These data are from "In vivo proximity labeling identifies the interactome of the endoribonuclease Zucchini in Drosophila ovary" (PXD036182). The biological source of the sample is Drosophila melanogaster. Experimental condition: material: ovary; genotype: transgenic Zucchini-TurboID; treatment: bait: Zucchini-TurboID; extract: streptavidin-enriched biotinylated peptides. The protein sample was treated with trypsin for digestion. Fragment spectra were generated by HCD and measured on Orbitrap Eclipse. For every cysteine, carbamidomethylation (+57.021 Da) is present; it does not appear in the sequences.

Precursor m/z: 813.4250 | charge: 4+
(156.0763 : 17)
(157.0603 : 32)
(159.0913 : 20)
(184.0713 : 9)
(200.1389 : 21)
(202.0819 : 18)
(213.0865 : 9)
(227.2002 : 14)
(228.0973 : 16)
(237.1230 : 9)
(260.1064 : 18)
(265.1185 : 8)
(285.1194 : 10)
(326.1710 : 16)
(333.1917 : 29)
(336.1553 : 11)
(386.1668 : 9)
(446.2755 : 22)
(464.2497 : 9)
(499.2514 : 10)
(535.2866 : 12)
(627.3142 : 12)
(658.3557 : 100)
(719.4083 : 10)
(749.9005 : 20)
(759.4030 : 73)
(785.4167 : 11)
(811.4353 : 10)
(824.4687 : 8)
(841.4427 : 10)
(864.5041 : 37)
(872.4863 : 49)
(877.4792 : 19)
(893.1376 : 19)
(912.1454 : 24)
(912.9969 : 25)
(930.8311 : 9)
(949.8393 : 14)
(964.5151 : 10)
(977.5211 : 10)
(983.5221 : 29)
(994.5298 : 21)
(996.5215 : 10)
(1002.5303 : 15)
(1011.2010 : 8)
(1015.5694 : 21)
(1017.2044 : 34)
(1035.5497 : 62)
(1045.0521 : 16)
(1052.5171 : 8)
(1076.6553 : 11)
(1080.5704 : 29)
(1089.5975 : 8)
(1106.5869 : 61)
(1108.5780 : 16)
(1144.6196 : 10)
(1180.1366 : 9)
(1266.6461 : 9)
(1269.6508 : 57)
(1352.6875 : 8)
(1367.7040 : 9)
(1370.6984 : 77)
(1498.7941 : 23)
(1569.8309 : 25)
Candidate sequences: not identified
Neutral mass: 3249.671 Da